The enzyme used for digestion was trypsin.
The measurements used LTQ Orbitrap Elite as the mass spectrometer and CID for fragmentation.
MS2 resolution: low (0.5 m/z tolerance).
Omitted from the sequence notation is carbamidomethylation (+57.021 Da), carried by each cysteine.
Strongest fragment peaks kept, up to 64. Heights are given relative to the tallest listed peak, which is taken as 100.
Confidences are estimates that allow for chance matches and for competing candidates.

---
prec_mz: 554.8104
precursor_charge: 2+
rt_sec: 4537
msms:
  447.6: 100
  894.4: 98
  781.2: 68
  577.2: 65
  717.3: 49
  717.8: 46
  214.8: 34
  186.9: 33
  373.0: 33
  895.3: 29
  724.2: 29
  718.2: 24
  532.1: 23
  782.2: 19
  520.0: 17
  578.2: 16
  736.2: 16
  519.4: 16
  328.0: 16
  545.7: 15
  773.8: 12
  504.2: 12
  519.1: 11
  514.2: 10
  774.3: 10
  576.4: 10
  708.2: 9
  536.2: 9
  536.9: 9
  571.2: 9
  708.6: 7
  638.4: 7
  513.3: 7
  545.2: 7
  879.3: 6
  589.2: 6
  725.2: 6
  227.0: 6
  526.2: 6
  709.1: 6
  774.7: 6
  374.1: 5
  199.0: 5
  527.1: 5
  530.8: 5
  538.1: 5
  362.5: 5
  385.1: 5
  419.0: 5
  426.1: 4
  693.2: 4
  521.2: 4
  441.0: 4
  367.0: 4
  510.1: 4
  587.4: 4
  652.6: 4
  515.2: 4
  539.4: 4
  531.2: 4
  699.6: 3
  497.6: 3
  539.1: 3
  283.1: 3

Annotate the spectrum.
373.0 = y(3) +PTR, 520.0 = y(4) +F, 577.2 = y(5) +G, 724.2 = y(6) +F, 362.5 = y(6)++, 781.2 = y(7) +G, 894.4 = y(8) +I, 447.6 = y(8)++, 214.8 = b(2) +TI, 328.0 = b(3) +I, 385.1 = b(4) +G, 532.1 = b(5) +F, 589.2 = b(6) +G, 736.2 = b(7) +F, 367.0 = b(4)-H2O, 514.2 = b(5)-H2O, 571.2 = b(6)-H2O, 186.9 = a(2), 708.2 = a(7), 545.7 = precursor-H2O++, 374.1 = y(3) M+1, 515.2 = b(5)-H2O M+1, 521.2 = y(4) M+1, 578.2 = y(5) M+1, 725.2 = y(6) M+1, 782.2 = y(7) M+1, 895.3 = y(8) M+1

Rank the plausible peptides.
1. TIIGFGFPTR	0.99

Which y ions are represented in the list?
y3, y4, y5, y6, y7 and y8.

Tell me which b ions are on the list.
b2, b3, b4, b5, b6 and b7.